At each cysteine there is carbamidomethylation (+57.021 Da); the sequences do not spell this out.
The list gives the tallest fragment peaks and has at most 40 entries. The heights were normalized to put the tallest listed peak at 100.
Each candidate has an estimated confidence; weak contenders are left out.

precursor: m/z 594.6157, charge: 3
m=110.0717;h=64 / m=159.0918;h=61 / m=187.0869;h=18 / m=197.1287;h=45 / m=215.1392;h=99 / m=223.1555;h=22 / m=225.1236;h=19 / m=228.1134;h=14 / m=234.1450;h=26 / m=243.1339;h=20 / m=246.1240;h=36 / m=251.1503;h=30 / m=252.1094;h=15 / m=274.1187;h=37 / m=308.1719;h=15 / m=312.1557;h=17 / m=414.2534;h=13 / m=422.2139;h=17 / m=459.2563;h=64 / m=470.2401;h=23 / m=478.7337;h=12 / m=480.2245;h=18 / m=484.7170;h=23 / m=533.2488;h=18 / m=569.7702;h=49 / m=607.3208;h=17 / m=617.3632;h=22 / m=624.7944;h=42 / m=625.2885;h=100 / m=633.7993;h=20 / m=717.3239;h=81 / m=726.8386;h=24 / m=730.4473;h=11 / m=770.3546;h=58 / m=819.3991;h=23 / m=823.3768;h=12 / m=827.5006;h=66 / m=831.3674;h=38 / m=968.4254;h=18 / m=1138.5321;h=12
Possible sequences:
* ELSWQGLHN(deam)PCPQSK: medium, 65%
* ELSWQGLHNPCPQ(deam)SK: very low, 35%
Localization is not certain.
Source protein: Leucine-rich repeat-containing protein 56 (LRRC56, Q8IYG6); Protein positions: 22-36; Protein's organism: Homo sapiens; Observed mass: 1780.825 Da
Interpreted peaks for the first candidate: y2 (234.15), y4 (459.26), y7 (831.37), y8 (968.43), y8++ (484.72), y10 (1138.53), y10++ (569.77), y11++ (633.80), y12++ (726.84), y13++ (770.35), b2 (243.13), y11-H2O++ (624.79), y11-NH3++ (625.29), b2-H2O (225.12), b3-H2O (312.16), a2 (215.14), int LH-CO (223.16), int SW-CO (246.12), int LH (251.15), int SW (274.12), int GLH (308.17), imm H (110.07), imm W (159.09)

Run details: organism=Homo sapiens. Peptides were produced with trypsin as the protease. For these spectra the fragmentation method was HCD.